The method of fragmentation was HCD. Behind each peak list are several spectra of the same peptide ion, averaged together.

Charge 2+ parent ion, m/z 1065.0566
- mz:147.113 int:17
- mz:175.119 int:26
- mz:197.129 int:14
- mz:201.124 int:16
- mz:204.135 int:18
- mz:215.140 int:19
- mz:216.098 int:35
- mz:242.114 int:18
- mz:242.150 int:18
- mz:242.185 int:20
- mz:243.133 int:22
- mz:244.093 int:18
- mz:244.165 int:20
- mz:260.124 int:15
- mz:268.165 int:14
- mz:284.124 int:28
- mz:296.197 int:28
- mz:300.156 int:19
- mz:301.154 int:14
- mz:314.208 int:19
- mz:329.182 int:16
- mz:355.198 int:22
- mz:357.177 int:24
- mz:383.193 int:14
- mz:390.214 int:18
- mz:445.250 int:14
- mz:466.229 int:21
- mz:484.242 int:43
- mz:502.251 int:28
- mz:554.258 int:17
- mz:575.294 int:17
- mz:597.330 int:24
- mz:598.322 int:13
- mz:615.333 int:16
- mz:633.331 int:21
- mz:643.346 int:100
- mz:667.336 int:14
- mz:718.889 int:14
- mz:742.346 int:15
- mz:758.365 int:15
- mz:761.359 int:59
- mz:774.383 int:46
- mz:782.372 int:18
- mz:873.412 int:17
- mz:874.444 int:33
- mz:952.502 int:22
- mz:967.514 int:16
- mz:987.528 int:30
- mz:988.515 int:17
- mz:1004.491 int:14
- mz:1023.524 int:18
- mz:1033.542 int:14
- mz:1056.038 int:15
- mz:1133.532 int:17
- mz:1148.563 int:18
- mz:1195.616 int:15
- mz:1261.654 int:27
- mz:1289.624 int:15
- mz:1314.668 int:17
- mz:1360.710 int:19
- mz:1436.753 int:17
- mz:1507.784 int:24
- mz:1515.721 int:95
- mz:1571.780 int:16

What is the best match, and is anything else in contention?
LSLMLEQNNVLIGENAWGK, probability 0.99

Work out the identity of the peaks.
y1 +K at 147.11, y2 +G at 204.14, y3 +W at 390.21, y5 +NA at 575.29, y7 +GE at 761.36, y8 +I at 874.44, y9 +L at 987.53, y14 at 1571.78, b2 +LS at 201.12, b3 +L at 314.21, b4 +M at 445.25, b3-H2O at 296.20, int IGE at 300.16, y9 iso1 at 988.52

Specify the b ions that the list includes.
b2, b3 and b4.

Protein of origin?
Uncharacterized protein YbjD (ybjD, P75828), residues 17 to 35.

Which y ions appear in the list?
y1, y2, y3, y5, y7, y8, y9 and y14.